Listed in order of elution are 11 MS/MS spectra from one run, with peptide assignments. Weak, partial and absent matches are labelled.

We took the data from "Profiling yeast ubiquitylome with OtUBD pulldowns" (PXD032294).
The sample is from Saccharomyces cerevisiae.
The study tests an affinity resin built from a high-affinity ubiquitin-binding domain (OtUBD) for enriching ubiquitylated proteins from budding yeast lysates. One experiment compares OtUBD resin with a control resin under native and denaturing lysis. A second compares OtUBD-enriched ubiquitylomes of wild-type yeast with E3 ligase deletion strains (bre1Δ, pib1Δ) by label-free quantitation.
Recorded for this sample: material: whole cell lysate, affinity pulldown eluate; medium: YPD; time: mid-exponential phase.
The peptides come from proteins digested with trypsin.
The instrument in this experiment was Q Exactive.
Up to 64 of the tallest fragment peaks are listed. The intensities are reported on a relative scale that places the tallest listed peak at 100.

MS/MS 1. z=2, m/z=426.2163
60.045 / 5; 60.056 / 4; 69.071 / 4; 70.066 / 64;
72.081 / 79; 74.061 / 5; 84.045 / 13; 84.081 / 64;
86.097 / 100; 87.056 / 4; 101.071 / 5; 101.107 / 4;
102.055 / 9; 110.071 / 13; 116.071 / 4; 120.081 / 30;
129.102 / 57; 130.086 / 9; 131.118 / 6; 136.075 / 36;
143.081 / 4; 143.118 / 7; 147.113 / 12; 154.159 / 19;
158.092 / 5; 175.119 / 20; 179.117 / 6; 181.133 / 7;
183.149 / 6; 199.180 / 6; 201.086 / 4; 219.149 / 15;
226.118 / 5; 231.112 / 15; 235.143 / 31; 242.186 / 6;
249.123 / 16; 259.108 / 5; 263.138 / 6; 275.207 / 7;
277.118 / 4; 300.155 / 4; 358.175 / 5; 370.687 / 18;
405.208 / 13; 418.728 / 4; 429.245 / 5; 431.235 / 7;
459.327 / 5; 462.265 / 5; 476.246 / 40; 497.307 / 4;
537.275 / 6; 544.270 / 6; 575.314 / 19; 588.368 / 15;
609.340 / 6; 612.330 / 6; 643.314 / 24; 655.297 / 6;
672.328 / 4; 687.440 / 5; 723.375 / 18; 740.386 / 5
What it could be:
1. EFVATER [95%]
Monoisotopic mass: 850.4185 Da
Precursor error: -0.5 ppm
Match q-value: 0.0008
Peak assignments:
175.119: y1+
405.208: y3+
476.246: y4+
575.314: y5+
277.118: b2+
158.092: y1-NH3+
259.108: b2-H2O+
358.175: b3-H2O+
102.055: a1+
249.123: a2+
72.081: V immonium
74.061: T immonium
84.045: E-H2O immonium
120.081: F immonium

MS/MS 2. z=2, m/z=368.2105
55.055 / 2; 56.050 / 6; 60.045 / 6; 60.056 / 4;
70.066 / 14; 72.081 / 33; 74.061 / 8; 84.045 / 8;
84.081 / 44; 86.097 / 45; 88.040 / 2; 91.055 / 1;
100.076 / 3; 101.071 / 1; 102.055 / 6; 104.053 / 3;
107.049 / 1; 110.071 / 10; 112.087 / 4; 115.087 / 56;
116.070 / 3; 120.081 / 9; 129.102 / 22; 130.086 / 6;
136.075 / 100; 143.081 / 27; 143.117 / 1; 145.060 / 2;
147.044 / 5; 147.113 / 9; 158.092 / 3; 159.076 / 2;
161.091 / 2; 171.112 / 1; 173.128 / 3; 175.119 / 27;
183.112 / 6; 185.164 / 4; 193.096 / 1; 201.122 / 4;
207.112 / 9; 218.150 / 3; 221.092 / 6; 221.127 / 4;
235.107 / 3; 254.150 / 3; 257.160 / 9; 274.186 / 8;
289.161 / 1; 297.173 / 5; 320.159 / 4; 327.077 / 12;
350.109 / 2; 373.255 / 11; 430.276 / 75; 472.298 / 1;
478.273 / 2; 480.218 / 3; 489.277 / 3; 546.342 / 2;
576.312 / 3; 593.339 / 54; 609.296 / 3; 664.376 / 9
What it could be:
1. AAYGVVR [99%]
Monoisotopic mass: 734.4075 Da
Precursor error: -1.5 ppm
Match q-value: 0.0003
Peak assignments:
175.119: y1+
274.186: y2+
373.255: y3+
430.276: y4+
593.339: y5+
297.173: y5++
664.376: y6+
143.081: b2+
158.092: y1-NH3+
257.160: y2-NH3+
576.312: y5-NH3+
115.087: a2+
193.096: internal YG-CO
207.112: internal AY-CO
221.092: internal YG
235.107: internal AY
320.159: internal YGV
72.081: V immonium
112.087: R-NH3 immonium
136.075: Y immonium

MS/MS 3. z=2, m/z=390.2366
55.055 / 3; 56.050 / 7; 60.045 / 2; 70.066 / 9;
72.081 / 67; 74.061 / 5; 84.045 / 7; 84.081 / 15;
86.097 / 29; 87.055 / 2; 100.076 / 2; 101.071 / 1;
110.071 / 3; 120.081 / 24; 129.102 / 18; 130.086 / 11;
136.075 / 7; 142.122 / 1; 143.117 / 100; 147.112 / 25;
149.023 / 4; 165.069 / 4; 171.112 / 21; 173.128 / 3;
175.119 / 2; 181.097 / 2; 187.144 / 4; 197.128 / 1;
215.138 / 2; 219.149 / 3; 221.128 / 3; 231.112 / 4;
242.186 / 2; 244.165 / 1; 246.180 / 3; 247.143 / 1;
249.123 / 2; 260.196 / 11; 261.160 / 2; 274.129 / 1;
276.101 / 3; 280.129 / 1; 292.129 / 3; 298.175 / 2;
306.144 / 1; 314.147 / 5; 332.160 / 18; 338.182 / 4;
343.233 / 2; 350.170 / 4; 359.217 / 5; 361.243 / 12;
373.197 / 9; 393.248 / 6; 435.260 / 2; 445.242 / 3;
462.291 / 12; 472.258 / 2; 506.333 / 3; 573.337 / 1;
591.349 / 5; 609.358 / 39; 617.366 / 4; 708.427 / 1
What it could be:
1. AVFTTLK [99%]
Monoisotopic mass: 778.4589 Da
Precursor error: -0.3 ppm
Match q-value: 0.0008
Peak assignments:
147.112: y1+
260.196: y2+
361.243: y3+
462.291: y4+
609.358: y5+
708.427: y6+
171.112: b2+
129.102: y1-H2O+
130.086: y1-NH3+
242.186: y2-H2O+
343.233: y3-H2O+
591.349: y5-H2O+
143.117: a2+
187.144: internal TL-CO
197.128: internal TL-H2O
215.138: internal TL
219.149: internal VF-CO
221.128: internal FT-CO
231.112: internal FT-H2O
247.143: internal VF
249.123: internal FT
332.160: internal FTT-H2O
350.170: internal FTT
72.081: V immonium
74.061: T immonium
84.081: K-NH3 immonium
86.097: L/I immonium
120.081: F immonium

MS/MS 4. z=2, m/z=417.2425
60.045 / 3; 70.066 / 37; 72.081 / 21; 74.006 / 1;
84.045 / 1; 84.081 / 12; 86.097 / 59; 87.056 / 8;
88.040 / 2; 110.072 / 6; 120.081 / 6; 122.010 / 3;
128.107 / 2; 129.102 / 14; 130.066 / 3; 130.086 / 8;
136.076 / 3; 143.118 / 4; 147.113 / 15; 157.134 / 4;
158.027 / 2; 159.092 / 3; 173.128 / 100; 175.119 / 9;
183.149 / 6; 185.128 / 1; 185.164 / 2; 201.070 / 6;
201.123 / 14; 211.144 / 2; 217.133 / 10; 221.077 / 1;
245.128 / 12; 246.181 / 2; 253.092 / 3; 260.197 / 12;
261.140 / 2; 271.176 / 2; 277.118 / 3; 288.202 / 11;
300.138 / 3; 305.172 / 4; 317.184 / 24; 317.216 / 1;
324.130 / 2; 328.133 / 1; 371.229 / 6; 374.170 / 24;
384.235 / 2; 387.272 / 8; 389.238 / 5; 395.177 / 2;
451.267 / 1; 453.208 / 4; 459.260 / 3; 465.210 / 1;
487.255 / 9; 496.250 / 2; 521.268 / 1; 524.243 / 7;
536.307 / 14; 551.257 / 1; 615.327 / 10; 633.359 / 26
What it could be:
1. SLPFELK [99%]
Monoisotopic mass: 832.4695 Da
Precursor error: +1.2 ppm
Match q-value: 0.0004
Peak assignments:
147.113: y1+
260.197: y2+
389.238: y3+
536.307: y4+
633.359: y5+
317.184: y5++
201.123: b2+
129.102: y1-H2O+
130.086: y1-NH3+
371.229: y3-H2O+
60.045: a1+
173.128: a2+
183.149: internal LP-CO
211.144: internal LP
217.133: internal PF-CO
245.128: internal PF
277.118: internal FE
374.170: internal PFE
487.255: internal LPFE
70.066: P immonium
84.045: E-H2O immonium
84.081: K-NH3 immonium
86.097: L/I immonium
120.081: F immonium

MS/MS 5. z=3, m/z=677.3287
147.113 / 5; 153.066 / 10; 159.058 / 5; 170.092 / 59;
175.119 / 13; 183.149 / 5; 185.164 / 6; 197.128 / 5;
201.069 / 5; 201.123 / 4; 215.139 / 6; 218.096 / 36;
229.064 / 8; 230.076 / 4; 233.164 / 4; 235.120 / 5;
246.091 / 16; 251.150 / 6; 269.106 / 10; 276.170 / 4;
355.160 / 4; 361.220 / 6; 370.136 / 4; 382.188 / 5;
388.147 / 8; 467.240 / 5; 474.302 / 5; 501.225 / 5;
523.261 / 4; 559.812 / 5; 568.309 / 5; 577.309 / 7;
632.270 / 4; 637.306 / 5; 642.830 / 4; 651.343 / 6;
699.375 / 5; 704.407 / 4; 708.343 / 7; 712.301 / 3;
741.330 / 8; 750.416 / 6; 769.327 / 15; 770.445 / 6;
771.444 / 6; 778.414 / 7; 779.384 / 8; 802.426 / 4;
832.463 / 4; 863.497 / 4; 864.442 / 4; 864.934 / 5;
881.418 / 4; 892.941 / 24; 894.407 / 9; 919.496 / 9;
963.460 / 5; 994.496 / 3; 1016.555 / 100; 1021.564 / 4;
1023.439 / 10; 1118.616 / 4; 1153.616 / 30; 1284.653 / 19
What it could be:
1. NMGGDSAIMHPSQMVISVR [99%]
Monoisotopic mass: 2028.9543 Da
Precursor error: +4.9 ppm
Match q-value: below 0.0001
Peak assignments:
175.119: y1+
361.220: y3+
474.302: y4+
704.407: y6+
832.463: y7+
919.496: y8+
1016.555: y9+
1153.616: y10+
577.309: y10++
1284.653: y11+
642.830: y11++
699.375: y12++
778.414: y14++
864.442: y16++
892.941: y17++
246.091: b2+
568.309: y10-H2O++
229.064: b2-NH3+
218.096: a2+
201.123: internal IS
230.076: internal GGD
235.120: internal HP
269.106: internal MH
382.188: internal IMH

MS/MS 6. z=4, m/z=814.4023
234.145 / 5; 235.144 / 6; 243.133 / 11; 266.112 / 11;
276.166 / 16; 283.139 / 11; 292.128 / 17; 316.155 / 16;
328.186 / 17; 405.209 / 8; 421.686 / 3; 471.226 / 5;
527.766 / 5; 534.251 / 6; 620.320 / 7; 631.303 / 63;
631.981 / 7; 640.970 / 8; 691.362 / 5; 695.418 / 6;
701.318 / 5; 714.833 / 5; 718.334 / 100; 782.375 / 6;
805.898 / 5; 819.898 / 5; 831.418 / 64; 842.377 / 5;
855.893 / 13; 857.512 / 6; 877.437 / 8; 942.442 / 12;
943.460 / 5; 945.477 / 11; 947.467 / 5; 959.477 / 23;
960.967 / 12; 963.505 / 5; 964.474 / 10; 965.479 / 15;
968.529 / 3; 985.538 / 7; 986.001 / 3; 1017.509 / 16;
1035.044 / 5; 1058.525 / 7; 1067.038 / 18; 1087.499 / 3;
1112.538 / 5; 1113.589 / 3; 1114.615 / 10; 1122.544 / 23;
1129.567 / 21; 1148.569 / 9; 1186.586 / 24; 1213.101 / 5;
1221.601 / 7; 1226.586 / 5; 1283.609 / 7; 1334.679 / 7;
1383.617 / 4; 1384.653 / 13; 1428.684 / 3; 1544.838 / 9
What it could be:
1. NPAPMHGHVILGSDHM[+15.9949]PILVYQISPEETR [90%]
Monoisotopic mass: 3253.6012 Da
Precursor error: -6.5 ppm
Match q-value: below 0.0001
Peak assignments:
276.166: y2+
405.209: y3+
534.251: y4+
631.303: y5+
316.155: y5++
718.334: y6+
831.418: y7+
959.477: y8+
1122.544: y9+
1221.601: y10+
1334.679: y11+
1544.838: y13+
283.139: b3+
842.377: b8+
421.686: b8++
471.226: b9++
527.766: b10++
782.375: b15++
855.893: b16++
960.967: b18++
640.970: b18+++
1017.509: b19++
1067.038: b20++
1148.569: b21++
942.442: y8-NH3+
266.112: b3-NH3+
1058.525: b20-NH3++
292.128: internal YQ

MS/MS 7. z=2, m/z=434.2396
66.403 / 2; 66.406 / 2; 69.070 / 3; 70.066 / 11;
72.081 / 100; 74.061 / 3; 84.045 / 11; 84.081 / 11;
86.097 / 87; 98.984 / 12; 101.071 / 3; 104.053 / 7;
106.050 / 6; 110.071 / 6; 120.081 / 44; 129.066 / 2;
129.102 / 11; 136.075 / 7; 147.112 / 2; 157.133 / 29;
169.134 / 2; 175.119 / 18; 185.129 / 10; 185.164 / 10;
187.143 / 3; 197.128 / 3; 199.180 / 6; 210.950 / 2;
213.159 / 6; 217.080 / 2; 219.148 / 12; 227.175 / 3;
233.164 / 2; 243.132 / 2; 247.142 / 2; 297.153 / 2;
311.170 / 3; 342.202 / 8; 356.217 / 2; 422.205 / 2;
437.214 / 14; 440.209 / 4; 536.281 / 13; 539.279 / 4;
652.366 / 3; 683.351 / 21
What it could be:
1. ALFVFDR [90%]
Monoisotopic mass: 866.4650 Da
Precursor error: -0.5 ppm
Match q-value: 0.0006
Peak assignments:
175.119: y1+
437.214: y3+
536.281: y4+
683.351: y5+
185.129: b2+
157.133: a2+
219.148: internal FV-CO
247.142: internal FV
72.081: V immonium
86.097: L/I immonium
120.081: F immonium

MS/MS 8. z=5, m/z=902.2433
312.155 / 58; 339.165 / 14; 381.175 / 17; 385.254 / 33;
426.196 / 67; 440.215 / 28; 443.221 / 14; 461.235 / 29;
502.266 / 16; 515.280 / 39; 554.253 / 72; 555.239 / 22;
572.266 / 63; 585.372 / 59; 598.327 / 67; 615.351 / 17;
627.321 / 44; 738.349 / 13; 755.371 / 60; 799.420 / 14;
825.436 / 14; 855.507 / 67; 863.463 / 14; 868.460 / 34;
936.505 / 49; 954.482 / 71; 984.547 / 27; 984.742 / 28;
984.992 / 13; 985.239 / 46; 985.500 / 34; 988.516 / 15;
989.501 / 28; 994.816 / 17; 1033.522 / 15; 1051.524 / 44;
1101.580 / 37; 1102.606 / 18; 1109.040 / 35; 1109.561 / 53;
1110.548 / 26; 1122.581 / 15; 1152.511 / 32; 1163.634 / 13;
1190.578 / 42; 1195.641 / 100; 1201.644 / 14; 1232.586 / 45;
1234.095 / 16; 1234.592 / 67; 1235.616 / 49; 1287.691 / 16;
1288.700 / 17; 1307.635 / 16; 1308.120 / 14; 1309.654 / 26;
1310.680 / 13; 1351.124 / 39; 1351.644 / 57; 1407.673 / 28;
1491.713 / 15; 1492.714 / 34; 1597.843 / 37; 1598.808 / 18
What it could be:
1. ESLNQPSTTKPVNEPALSFSYDSSSDKPLYDQLLQHLDSR [90%]
Monoisotopic mass: 4506.1827 Da
Precursor error: -0.6 ppm
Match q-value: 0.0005
Peak assignments:
627.321: y5+
755.371: y6+
868.460: y7+
1597.843: y13+
799.420: y13++
863.463: y14++
1051.524: y18++
1109.040: y19++
1190.578: y20++
1234.095: y21++
1307.635: y22++
1351.124: y23++
1407.673: y24++
1491.713: y26++
994.816: y26+++
572.266: b5+
312.155: b3-H2O+
426.196: b4-H2O+
554.253: b5-H2O+
555.239: b5-NH3+
738.349: b7-H2O+
440.215: internal PVNE
443.221: internal SLNQ
515.280: internal PSTTK

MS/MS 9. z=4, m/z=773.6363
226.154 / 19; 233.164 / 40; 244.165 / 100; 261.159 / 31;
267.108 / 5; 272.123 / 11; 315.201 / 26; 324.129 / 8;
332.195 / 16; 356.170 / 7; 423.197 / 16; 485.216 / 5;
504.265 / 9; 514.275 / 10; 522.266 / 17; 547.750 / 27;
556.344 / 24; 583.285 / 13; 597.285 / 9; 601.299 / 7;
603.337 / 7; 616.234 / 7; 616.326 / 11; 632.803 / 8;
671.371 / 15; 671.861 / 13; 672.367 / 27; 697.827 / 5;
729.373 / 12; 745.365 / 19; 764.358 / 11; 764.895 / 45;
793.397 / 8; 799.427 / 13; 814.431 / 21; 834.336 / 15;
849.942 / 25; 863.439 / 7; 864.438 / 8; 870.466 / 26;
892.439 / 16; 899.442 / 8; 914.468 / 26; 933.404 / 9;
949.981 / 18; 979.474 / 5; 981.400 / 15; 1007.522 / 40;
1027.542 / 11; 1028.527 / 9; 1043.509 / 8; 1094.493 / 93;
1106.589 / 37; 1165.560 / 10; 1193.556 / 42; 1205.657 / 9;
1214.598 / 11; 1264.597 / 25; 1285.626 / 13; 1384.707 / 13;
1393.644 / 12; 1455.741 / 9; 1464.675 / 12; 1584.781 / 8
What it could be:
1. IFAFHEFSDVAEAVADHVVHAQDGALAPK [99%]
Monoisotopic mass: 3090.5199 Da
Precursor error: -1.2 ppm
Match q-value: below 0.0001
Peak assignments:
244.165: y2+
315.201: y3+
556.344: y6+
671.371: y7+
799.427: y8+
870.466: y9+
1007.522: y10+
504.265: y10++
1106.589: y11+
1205.657: y12+
603.337: y12++
671.861: y13++
729.373: y14++
764.895: y15++
814.431: y16++
849.942: y17++
914.468: y18++
949.981: y19++
261.159: b2+
332.195: b3+
616.326: b5+
745.365: b6+
892.439: b7+
979.474: b8+
1094.493: b9+
547.750: b9++
1193.556: b10+
597.285: b10++
1264.597: b11+
632.803: b11++
1393.644: b12+
1464.675: b13+
226.154: y2-H2O+
1165.560: y23-NH3++
233.164: a2+
864.438: a7+
267.108: internal HE
272.123: internal AEA
324.129: internal ADH
356.170: internal AFH
423.197: internal VADH
485.216: internal AFHE

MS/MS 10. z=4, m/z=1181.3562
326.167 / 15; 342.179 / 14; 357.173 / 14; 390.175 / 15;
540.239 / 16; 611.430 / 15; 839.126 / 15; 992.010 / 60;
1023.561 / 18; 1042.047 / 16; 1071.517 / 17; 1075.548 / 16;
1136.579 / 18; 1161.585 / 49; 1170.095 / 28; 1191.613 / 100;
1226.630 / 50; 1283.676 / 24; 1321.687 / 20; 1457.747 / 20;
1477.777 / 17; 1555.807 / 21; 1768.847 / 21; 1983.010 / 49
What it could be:
1. LNNPEVSLRPENIYEFNQLIQEVPLDLSHEPISQLIYDSR [60%]
Peak assignments:
540.239: y4+
1191.613: y10+
1457.747: y12+
1983.010: y17+
992.010: y17++
1170.095: y20++
1226.630: y21++
1477.777: y25++
342.179: b3+
1023.561: b9+
1161.585: y20-NH3++
357.173: internal ENI
390.175: internal FNQ

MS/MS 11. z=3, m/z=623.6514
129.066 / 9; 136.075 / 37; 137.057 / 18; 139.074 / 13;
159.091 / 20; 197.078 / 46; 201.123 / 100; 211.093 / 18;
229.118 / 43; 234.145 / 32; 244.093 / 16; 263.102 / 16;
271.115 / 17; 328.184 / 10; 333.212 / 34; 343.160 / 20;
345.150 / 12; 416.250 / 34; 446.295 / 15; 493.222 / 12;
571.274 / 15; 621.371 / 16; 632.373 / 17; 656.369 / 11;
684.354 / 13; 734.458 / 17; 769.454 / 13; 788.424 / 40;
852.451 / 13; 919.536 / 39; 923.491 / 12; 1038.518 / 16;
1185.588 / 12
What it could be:
1. DIVDQIFDAGYWLVSK [99%]
Monoisotopic mass: 1867.9356 Da
Precursor error: -1.7 ppm
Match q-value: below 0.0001
Peak assignments:
234.145: y2+
333.212: y3+
446.295: y4+
632.373: y5+
852.451: y7+
923.491: y8+
1038.518: y9+
1185.588: y10+
229.118: b2+
328.184: b3+
571.274: b5+
684.354: b6+
201.123: a2+
129.066: internal AG
244.093: internal DQ
263.102: internal FD
343.160: internal VDQ
136.075: Y immonium
159.091: W immonium